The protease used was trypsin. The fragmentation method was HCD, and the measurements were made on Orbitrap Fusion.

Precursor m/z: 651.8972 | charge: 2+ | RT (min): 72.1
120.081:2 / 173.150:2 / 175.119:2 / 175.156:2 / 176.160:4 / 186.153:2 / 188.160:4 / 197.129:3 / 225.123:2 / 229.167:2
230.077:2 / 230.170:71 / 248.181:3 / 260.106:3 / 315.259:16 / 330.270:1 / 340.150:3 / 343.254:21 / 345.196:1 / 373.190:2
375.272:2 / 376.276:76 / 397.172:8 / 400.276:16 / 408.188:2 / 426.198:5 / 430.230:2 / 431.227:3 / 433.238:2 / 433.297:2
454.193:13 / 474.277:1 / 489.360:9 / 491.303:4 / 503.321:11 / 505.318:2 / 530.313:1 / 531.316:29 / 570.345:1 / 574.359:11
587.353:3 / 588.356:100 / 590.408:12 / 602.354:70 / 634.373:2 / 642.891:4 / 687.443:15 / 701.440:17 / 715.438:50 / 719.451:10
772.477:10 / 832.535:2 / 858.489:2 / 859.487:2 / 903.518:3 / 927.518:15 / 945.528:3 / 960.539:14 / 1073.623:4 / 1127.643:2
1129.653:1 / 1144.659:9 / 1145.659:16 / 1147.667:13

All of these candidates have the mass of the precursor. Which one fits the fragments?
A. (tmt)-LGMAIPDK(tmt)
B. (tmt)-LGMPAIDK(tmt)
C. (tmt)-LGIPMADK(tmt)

A, which is (tmt)-LGMAIPDK(tmt). Totals of matched b and y ions: 13 for A, 9 for B and 7 for C.

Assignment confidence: 99%
Identified fragments:
y1+ 376.276
y2+ 491.303
y3+ 588.356
y4+ 701.440
y5+ 772.477
y6+ 903.518
y7+ 960.539
b1+ 343.254
b2+ 400.276
b3+ 531.316
b4+ 602.354
b5+ 715.438
b7+ 927.518
y2-NH3+ 474.277
y3-H2O+ 570.345
a1+ 315.259
a3+ 503.321
a4+ 574.359
a5+ 687.443
parent-H2O++ 642.891
GMA internal 260.106
GMAI internal 373.190
cleaved tag 230.170